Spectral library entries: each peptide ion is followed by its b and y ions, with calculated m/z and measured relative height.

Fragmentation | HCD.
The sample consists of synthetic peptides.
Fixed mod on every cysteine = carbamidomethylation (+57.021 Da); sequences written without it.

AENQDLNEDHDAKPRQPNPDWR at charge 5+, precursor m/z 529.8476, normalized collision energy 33
175.119|0.04 [y1+];
201.087|0.20 [b2+];
287.143|0.13 [y4++];
315.130|0.04 [b3+];
344.164|0.03 [y5++];
361.198|1.00 [y2+];
389.200|0.01 [y9+++];
443.188|0.03 [b4+];
455.578|0.02 [y11+++];
476.225|0.07 [y3+];
539.606|0.13 [y13+++];
558.215|0.11 [b5+];
573.278|0.16 [y4+];
577.948|0.08 [y14+++];
583.297|0.37 [y9++];
620.963|0.10 [y15+++];
621.286|0.09 [b16+++];
647.344|0.05 [y10++];
653.637|0.12 [b17+++];
658.977|0.30 [y16+++];
671.299|0.02 [b6+];
682.863|0.13 [y11++];
687.321|0.02 [y5+];
691.651|0.02 [b18+++];
696.672|0.11 [y17+++];
724.002|0.01 [b19+++];
735.014|0.15 [y18+++];
740.376|0.14 [y12++];
784.374|0.03 [y6+];
808.906|0.09 [y13++];
866.419|0.05 [y14++];
930.940|0.02 [y15++];
931.425|0.03 [b16++];
987.962|0.02 [y16++]

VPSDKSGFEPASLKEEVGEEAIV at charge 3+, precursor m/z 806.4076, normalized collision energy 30
118.086|0.08 [y1+];
197.128|0.11 [b2+];
231.170|0.37 [y2+];
302.207|0.02 [y3+];
399.187|0.07 [b4+];
474.227|0.14 [b9++];
522.753|0.05 [b10++];
527.282|0.06 [b5+];
558.272|0.12 [b11++];
601.788|0.04 [b12++];
614.314|0.03 [b6+];
658.330|0.06 [b13++];
687.362|0.02 [y13++];
786.899|0.05 [b15++];
818.404|0.07 [b8+];
851.420|0.21 [b16++];
900.954|0.20 [b17++];
902.454|0.04 [y17++];
929.465|0.11 [b18++];
945.970|0.02 [y18++];
947.447|0.42 [b9+];
993.986|0.46 [b19++];
1044.500|0.23 [b10+];
1058.508|0.51 [b20++];
1094.026|1.00 [b21++];
1115.537|0.06 [b11+];
1150.568|0.05 [b22++];
1202.569|0.04 [b12+];
1315.653|0.10 [b13+]

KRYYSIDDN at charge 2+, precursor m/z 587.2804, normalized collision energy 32
133.061|0.95 [y1+];
248.088|0.44 [y2+];
285.203|0.09 [b2+];
363.115|0.13 [y3+];
406.227|0.17 [b6++];
463.740|0.55 [b7++];
521.254|0.67 [b8++];
611.330|0.32 [b4+];
698.362|0.54 [b5+];
811.446|0.50 [b6+];
926.473|1.00 [b7+];
1041.500|0.63 [b8+]

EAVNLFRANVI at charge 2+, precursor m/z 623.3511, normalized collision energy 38
132.102|0.20 [y1+];
201.087|1.00 [b2+];
231.170|0.13 [y2+];
300.155|0.11 [b3+];
414.198|0.06 [b4+];
527.282|0.03 [b5+];
572.352|0.20 [y5+];
719.420|0.76 [y6+];
830.452|0.05 [b7+];
832.504|0.40 [y7+];
901.489|0.04 [b8+];
946.547|0.88 [y8+];
1015.532|0.22 [b9+];
1045.615|0.22 [y9+];
1114.600|0.02 [b10+];
1116.652|0.02 [y10+]

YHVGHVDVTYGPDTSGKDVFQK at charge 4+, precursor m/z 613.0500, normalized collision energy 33
147.113|0.69 [y1+];
275.171|0.11 [y2+];
297.643|0.18 [b5++];
301.130|0.60 [b2+];
347.177|0.10 [b6++];
400.198|0.20 [b3+];
404.690|1.00 [b7++];
422.240|0.16 [y3+];
454.225|0.22 [b8++];
504.749|0.23 [b9++];
505.269|0.30 [y9++];
521.308|0.16 [y4+];
594.278|0.48 [b5+];
611.309|0.35 [y11++];
614.791|0.20 [b11++];
619.307|0.10 [y17+++];
636.335|0.21 [y5+];
639.820|0.61 [y12++];
693.347|0.30 [b6+];
717.023|0.16 [y20+++];
721.352|0.55 [y13++];
771.355|0.10 [b14++];
771.875|0.44 [y14++];
808.374|0.36 [b7+];
878.923|0.17 [y16++];
907.442|0.19 [b8+];
908.484|0.26 [y8+];
928.457|0.10 [y17++];
1008.490|0.18 [b9+];
1171.553|0.11 [b10+];
1221.611|0.11 [y11+];
1278.632|0.18 [y12+]